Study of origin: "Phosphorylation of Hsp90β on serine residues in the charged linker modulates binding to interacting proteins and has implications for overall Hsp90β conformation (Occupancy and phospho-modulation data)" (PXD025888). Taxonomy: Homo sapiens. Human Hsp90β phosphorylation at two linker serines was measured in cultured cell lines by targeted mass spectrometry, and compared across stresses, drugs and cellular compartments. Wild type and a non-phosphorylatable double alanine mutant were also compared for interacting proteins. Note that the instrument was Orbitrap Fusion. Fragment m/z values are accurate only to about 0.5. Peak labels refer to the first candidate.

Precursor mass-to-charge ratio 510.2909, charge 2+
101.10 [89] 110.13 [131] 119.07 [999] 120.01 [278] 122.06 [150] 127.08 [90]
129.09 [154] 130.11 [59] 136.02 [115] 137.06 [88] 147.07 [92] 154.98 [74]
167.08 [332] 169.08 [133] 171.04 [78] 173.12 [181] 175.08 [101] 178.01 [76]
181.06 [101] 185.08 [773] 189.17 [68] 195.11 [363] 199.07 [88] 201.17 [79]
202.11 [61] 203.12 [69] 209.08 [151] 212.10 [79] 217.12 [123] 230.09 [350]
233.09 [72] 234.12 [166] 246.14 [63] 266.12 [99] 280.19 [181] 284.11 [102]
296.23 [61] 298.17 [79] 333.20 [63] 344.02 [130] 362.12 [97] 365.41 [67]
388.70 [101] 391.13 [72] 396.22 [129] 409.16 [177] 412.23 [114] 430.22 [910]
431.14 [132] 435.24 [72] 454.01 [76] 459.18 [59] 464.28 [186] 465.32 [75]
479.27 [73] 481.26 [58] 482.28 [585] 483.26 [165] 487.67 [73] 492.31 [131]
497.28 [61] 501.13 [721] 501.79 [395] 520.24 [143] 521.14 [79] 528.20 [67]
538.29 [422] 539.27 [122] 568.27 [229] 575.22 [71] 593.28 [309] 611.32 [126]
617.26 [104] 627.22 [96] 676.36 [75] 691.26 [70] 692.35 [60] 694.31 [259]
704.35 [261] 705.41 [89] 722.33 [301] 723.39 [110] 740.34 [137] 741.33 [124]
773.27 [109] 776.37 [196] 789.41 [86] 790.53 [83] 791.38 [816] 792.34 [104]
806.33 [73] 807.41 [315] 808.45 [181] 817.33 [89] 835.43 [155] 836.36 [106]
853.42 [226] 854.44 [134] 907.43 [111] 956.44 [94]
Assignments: y1 185.08, y2 298.17, y4 482.28, y5 611.32, y6 740.34, y7 853.42, b2 280.19, b3 409.16, b4 538.29, b6 722.33, b7 835.43, y1-H2O 167.08, y4-H2O 464.28, b3-H2O 391.13, b4-H2O 520.24, b5-H2O 617.26, b6-H2O 704.35, b7-H2O 817.33, prec-H2O(2+) 501.13, y4 13C 483.26, b4 13C 539.27, b6-H2O 13C 705.41, b6 13C 723.39, y7 13C 854.44
Peptide call: R[Label:13C(6)15N(4)]LEEPSLR[Label:13C(6)15N(4)], probability 99%
Molecular formula: C30[13C]12H74N6[15N]8O14 | Calculated monoisotopic mass: 1018.5674 Da | Protein: Dynamin-1-like protein (DNM1L, O00429) | Location: 423-430 | Species: Homo sapiens | Precursor neutral mass: 1018.567 Da